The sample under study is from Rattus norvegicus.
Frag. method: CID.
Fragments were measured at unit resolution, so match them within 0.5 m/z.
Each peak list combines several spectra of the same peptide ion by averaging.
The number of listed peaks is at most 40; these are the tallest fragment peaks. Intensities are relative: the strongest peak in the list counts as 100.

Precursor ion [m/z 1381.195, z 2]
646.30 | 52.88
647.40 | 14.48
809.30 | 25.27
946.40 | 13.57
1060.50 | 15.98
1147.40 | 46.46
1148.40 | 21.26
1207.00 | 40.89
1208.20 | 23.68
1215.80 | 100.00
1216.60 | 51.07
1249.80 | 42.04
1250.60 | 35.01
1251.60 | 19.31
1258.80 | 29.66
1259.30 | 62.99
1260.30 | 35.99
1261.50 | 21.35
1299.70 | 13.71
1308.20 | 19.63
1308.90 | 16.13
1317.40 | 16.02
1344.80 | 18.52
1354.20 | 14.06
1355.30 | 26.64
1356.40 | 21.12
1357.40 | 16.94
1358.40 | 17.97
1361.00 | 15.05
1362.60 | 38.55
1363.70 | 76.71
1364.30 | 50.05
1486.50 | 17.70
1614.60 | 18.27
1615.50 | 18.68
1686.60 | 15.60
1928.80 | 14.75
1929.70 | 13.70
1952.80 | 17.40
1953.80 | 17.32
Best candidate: PFSPGLYANQAEILLSNHYPSSEVK
Chance of being right: 99%
Molecular formula: C126H189N31O39
Calculated monoisotopic mass: 2760.3759 Da
Order taken from the database: P1-F2, P4-A8, N9-Q10, A11-E12, P20-V24
Peaks accounted for: 646.30 (y6) | 647.40 (y6 13C) | 809.30 (y7) | 946.40 (y8) | 1060.50 (y9) | 1147.40 (y10) | 1148.40 (y10 13C) | 1215.80 (y22(2+)) | 1259.30 (y23(2+)) | 1308.20 (b24(2+)) | 1486.50 (y13) | 1614.60 (b15) | 1686.60 (y15) | 1928.80 (y17) | 1929.70 (y17 13C) | 1952.80 (b18) | 1953.80 (b18 13C)